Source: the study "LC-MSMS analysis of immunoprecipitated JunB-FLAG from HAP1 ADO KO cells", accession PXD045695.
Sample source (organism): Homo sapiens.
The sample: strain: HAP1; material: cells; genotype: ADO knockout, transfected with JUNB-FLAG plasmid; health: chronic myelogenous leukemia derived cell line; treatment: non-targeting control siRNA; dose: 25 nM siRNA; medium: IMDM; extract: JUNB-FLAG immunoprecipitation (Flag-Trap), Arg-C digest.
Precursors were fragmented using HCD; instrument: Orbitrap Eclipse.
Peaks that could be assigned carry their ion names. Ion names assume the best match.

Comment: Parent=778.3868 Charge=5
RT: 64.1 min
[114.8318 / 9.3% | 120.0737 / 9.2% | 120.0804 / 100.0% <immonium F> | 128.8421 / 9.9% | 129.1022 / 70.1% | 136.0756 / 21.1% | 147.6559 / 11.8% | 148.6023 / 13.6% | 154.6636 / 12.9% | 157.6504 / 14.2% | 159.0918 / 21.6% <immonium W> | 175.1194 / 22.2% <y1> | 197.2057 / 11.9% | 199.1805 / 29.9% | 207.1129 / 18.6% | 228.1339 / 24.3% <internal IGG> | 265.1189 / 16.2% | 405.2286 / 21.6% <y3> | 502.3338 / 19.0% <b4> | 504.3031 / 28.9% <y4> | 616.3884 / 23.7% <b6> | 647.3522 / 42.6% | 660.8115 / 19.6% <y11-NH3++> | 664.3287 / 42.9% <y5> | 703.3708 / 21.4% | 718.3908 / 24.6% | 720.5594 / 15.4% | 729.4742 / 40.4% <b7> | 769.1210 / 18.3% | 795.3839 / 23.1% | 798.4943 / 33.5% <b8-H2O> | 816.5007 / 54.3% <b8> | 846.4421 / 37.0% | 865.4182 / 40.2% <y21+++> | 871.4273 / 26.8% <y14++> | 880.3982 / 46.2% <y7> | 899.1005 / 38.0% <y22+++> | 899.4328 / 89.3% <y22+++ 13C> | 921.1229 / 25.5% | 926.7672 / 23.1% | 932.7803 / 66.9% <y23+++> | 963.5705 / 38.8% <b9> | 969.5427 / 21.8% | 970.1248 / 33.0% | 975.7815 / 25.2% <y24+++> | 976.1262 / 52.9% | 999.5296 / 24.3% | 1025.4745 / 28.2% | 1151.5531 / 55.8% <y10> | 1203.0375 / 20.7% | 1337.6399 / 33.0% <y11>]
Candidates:
1) KLFIGGLSFETTDDSLREHFEKWGTLTDC[Carbamidomethyl]VVMR	very high
Modifications: carbamidomethylation on C29
Monoisotopic mass: 3886.9022 Da
Matched intensity: 58%
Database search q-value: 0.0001
Protein's organism: Homo sapiens